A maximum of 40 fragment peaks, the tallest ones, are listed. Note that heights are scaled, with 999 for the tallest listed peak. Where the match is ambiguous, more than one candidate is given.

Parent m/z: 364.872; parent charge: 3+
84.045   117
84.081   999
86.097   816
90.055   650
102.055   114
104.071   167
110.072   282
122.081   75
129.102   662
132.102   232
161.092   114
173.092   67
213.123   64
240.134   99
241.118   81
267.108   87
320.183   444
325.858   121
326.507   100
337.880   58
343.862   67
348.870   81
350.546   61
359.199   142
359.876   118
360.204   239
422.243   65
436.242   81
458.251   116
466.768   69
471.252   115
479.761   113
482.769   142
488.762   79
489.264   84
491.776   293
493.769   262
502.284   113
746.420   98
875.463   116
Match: KEFKAKEAAA, 0.90
Mods: none
Matched intensity: 40%
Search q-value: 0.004
Protein: V-type proton ATPase subunit G 1 (ATP6V1G1, O75348)
Residues whose order the peaks leave open: K1-A5, K6-A8
Peak labels: 84.045 [E-H2O immonium], 84.081 [K-NH3 immonium], 90.055 [y1], 102.055 [E immonium], 161.092 [y2], 240.134 [b2-H2O], 241.118 [b2-NH3], 359.199 [precursor-NH3+++], 422.243 [b7-H2O++], 458.251 [b8-NH3++], 466.768 [b8++], 471.252 [y5-H2O], 489.264 [y5], 493.769 [b9-NH3++], 502.284 [b9++]

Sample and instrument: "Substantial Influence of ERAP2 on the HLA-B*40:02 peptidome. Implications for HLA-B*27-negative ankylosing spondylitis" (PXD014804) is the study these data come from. Sample from Homo sapiens. Sample conditions: strain: HMy2.C1R transfected with HLA-B*40:02; material: B lymphoblastoid cells; extract: HLA class I-bound peptides (W6/32 immunoaffinity, acid elution). Proteolytic digestion was not part of the sample preparation. The spectra come from Q Exactive, and fragmentation was by HCD.